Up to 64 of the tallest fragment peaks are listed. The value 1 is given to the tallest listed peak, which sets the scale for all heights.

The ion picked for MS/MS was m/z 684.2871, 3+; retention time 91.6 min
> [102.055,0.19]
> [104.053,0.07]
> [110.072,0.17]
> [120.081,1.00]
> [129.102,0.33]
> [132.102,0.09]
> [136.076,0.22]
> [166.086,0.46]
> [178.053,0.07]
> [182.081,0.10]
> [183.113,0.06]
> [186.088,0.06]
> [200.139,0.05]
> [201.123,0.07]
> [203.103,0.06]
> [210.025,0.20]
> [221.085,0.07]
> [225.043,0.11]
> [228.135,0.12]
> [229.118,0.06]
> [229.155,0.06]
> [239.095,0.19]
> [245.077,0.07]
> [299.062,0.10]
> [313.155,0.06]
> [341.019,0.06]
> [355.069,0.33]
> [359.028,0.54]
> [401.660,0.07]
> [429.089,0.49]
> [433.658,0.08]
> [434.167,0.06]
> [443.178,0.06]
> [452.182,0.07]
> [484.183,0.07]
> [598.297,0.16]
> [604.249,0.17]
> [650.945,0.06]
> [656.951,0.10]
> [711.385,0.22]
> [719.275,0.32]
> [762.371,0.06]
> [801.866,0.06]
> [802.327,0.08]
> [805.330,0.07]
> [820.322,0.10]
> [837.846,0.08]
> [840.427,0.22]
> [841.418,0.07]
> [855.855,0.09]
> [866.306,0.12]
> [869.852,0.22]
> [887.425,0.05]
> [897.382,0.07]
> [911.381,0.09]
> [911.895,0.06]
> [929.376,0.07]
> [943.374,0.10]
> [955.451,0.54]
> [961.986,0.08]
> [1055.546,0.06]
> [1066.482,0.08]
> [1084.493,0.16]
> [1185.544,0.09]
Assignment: GRC[Carbamidomethyl]TEDM[Oxidation]TEDELREFF (confident, 99%)
Theoretical neutral mass: 2049.8408 Da | Bonds covered: 11 of 15 | Protein match: TAR DNA-binding protein 43 (TARDBP, Q13148) | Location: 196-211
Explained peaks:
120.081 → imm(F)
955.451 → y7
166.086 → y1
719.275 → b6
840.427 → y6
869.852 → b14 2+
711.385 → y5
102.055 → imm(E)
604.249 → b5
1084.493 → y8
598.297 → y4
866.306 → b7
1185.544 → y9
1066.482 → y8-H2O
433.658 → b7 2+
104.053 → imm(M)
245.077 → internal ED
484.183 → b8 2+
805.330 → b13 2+
313.155 → y2

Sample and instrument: Sample: Homo sapiens. Sarkosyl-insoluble filaments were extracted from cortex of individuals with FTLD-TDP Type C and analysed by chymotryptic peptide mass spectrometry. The aim was to identify the proteins that make up the filaments, including ANXA11 together with TDP-43. Runs are STAGE-tip peptide fractions from two individuals. Conditions of this sample: material: prefrontal cortex, sarkosyl-insoluble filament extract; clinical group: FTLD-TDP type C; extract: sarkosyl-insoluble, chymotrypsin digest; fraction: 1. Proteins were cut into peptides with chymotrypsin. The peptide ions were fragmented by HCD; the mass spectrometer was Q Exactive Plus.